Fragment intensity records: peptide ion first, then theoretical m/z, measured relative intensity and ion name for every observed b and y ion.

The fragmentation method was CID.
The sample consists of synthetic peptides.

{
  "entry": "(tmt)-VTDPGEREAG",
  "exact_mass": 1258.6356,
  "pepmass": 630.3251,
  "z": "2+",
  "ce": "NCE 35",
  "mass": [545.313, 715.337, 329.239, 432.220, 828.430, 430.286, 557.291, 592.809, 931.412],
  "RelativeIntensity": [100, 99, 2, 2, 2, 1, 1, 1, 1],
  "annotation": ["b(3)+", "y(7)+", "b(1)+", "y(4)+", "b(6)+", "b(2)+", "b(8)++", "b(9)++", "y(9)+"]
}

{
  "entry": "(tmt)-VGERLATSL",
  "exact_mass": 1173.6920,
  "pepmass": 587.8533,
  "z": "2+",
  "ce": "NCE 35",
  "mass": [846.468, 522.306, 515.303, 660.404, 336.206, 478.790, 329.239, 428.266, 219.134, 392.748, 386.260, 671.404],
  "RelativeIntensity": [100, 83, 67, 58, 50, 50, 42, 33, 17, 17, 8, 8],
  "annotation": ["y(8)+", "b(8)++", "b(3)+", "y(6)+", "b(4)++", "b(7)++", "b(1)+", "b(6)++", "y(2)+", "b(5)++", "b(2)+", "b(4)+"]
}

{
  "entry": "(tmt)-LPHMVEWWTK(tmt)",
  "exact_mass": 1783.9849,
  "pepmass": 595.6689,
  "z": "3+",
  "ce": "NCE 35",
  "mass": [468.762, 477.323, 561.802, 663.403, 654.842, 404.241, 376.276, 354.707, 849.482, 289.187, 577.366, 978.525, 705.366, 936.517, 807.475, 708.406, 343.254, 425.245, 440.307, 1077.593, 1122.597, 332.205, 539.300],
  "RelativeIntensity": [100, 67, 63, 53, 48, 27, 25, 24, 21, 13, 13, 12, 11, 9, 6, 4, 3, 3, 2, 2, 2, 1, 1],
  "annotation": ["b(6)++", "y(2)+", "b(7)++", "y(3)+", "b(8)++", "b(5)++", "y(1)+", "b(4)++", "y(4)+", "b(3)++", "b(3)+", "y(5)+", "b(9)++", "b(6)+", "b(5)+", "b(4)+", "b(1)+", "y(4)++", "b(2)+", "y(6)+", "b(7)+", "y(3)++", "y(6)++"]
}

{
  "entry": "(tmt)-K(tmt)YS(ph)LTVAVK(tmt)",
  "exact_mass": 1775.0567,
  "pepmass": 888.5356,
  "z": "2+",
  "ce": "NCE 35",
  "mass": [376.276, 859.581, 546.381, 587.428, 700.901, 645.450, 746.497, 1400.796, 475.344, 750.491, 1301.727, 1230.690, 1189.643, 1026.580, 515.791, 430.294, 595.325, 513.794, 373.752, 615.849, 917.490, 566.314, 1030.574],
  "RelativeIntensity": [100, 81, 73, 53, 50, 45, 30, 28, 24, 24, 19, 18, 17, 7, 6, 5, 5, 4, 3, 3, 3, 2, 1],
  "annotation": ["y(1)+", "y(6)+", "y(3)+", "b(1)+", "b(8)++", "y(4)+", "y(5)+", "b(8)+", "y(2)+", "b(2)+", "b(7)+", "b(6)+", "y(8)+", "y(7)+", "b(4)++", "y(6)++", "y(8)++", "y(7)++", "y(5)++", "b(6)++", "b(3)+", "b(5)++", "b(4)+"]
}

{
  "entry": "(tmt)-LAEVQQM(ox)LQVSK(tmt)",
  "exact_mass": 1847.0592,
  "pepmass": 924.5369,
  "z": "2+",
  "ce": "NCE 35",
  "mass": [463.308, 543.334, 562.376, 642.402, 770.461, 1385.766, 343.254, 376.276, 414.291, 690.435, 803.519, 898.520, 1078.613, 1206.671, 1286.698, 1305.740, 950.554, 1045.555, 1158.639, 1434.782, 1472.798, 1505.819],
  "RelativeIntensity": [100, 83, 67, 67, 67, 50, 33, 33, 33, 33, 33, 33, 33, 33, 33, 33, 17, 17, 17, 17, 17, 17],
  "annotation": ["y(2)+", "b(3)+", "y(3)+", "b(4)+", "b(5)+", "b(10)+", "b(1)+", "y(1)+", "b(2)+", "y(4)+", "y(5)+", "b(6)+", "y(7)+", "y(8)+", "b(9)+", "y(9)+", "y(6)+", "b(7)+", "b(8)+", "y(10)+", "b(11)+", "y(11)+"]
}

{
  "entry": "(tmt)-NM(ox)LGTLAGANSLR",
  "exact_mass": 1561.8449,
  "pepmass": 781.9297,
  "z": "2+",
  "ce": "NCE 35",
  "mass": [959.527, 688.374, 604.333, 617.337, 344.213, 1072.611, 946.523, 875.486, 762.402, 801.458, 1388.740, 491.249, 1074.582, 1219.646, 1188.624, 489.278, 902.505, 560.315, 1003.544, 661.354, 288.203, 375.235, 1275.656, 451.756],
  "RelativeIntensity": [100, 69, 61, 59, 53, 53, 51, 49, 43, 43, 41, 35, 35, 27, 22, 20, 18, 14, 14, 12, 8, 8, 6, 4],
  "annotation": ["y(10)+", "y(7)+", "b(3)+", "y(6)+", "b(1)+", "y(11)+", "b(7)+", "b(6)+", "b(5)+", "y(8)+", "b(12)+", "b(2)+", "b(9)+", "y(12)+", "b(10)+", "y(4)+", "y(9)+", "y(5)+", "b(8)+", "b(4)+", "y(2)+", "y(3)+", "b(11)+", "y(9)++"]
}

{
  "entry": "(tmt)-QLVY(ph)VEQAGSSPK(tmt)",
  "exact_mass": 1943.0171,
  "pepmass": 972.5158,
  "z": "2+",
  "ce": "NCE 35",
  "mass": [473.328, 704.414, 570.381, 912.479, 1240.618, 1041.522, 471.313, 775.451, 1169.581, 358.229, 376.276, 1032.552, 1374.650, 813.411, 560.361, 903.510, 1131.621, 1473.719, 1586.803, 516.780, 1297.639, 647.393, 1471.703, 1568.756, 1384.671, 737.363, 793.905],
  "RelativeIntensity": [100, 47, 40, 40, 37, 36, 34, 34, 34, 32, 30, 30, 30, 29, 26, 26, 24, 22, 20, 17, 17, 14, 12, 11, 4, 3, 3],
  "annotation": ["y(2)+", "y(5)+", "b(3)+", "b(5)+", "b(8)+", "b(6)+", "b(2)+", "y(6)+", "b(7)+", "b(1)+", "y(1)+", "y(8)+", "y(10)+", "b(4)+", "y(3)+", "y(7)+", "y(9)+", "y(11)+", "y(12)+", "y(8)++", "b(9)+", "y(4)+", "b(11)+", "b(12)+", "b(10)+", "y(11)++", "y(12)++"]
}

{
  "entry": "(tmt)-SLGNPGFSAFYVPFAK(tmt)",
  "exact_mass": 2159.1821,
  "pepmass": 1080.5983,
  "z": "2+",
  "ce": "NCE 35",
  "mass": [691.434, 1469.763, 601.351, 1370.694, 1559.846, 790.502, 1207.631, 902.493, 953.566, 1258.703, 989.525, 447.313, 1100.634, 376.276, 1060.562, 1171.671, 755.425, 487.308, 430.286, 1405.772, 594.381, 1462.793, 1730.910, 1784.921, 317.202, 698.403, 1713.884, 780.427, 1673.889],
  "RelativeIntensity": [100, 48, 33, 26, 23, 19, 16, 14, 14, 12, 10, 9, 9, 8, 8, 8, 7, 6, 4, 4, 3, 3, 3, 3, 2, 2, 2, 1, 1],
  "annotation": ["y(4)+", "b(12)+", "b(4)+", "b(11)+", "y(12)+", "y(5)+", "b(10)+", "b(7)+", "y(6)+", "y(9)+", "b(8)+", "y(2)+", "y(7)+", "y(1)+", "b(9)+", "y(8)+", "b(6)+", "b(3)+", "b(2)+", "y(10)+", "y(3)+", "y(11)+", "y(14)+", "b(15)+", "b(1)+", "b(5)+", "b(14)+", "y(12)++", "y(13)+"]
}

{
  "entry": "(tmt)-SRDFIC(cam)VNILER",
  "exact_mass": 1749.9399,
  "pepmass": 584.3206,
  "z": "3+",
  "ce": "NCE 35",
  "mass": [611.316, 788.921, 667.858, 724.400, 554.295, 294.669, 504.760, 644.373, 903.472, 743.441, 530.330, 417.246, 175.119, 424.745, 1163.624, 473.303, 508.781, 237.155, 735.399, 368.203, 452.239, 588.330, 717.880, 639.829, 848.483, 1008.513, 1221.625, 304.162, 317.202, 322.690, 1016.556, 1107.582, 1334.709, 209.126, 372.224],
  "RelativeIntensity": [100, 77, 59, 57, 43, 38, 34, 27, 25, 24, 16, 13, 12, 12, 10, 9, 9, 7, 7, 5, 5, 5, 5, 4, 3, 3, 3, 2, 2, 2, 2, 2, 2, 1, 1],
  "annotation": ["b(8)++", "b(11)++", "b(9)++", "b(10)++", "b(7)++", "b(3)++", "b(6)++", "y(5)+", "y(7)+", "y(6)+", "y(4)+", "y(3)+", "y(1)+", "b(5)++", "y(9)+", "b(2)+", "y(8)++", "b(2)++", "b(4)+", "b(4)++", "y(7)++", "b(3)+", "y(11)++", "y(10)++", "b(5)+", "b(6)+", "b(8)+", "y(2)+", "b(1)+", "y(5)++", "y(8)+", "b(7)+", "b(9)+", "y(3)++", "y(6)++"]
}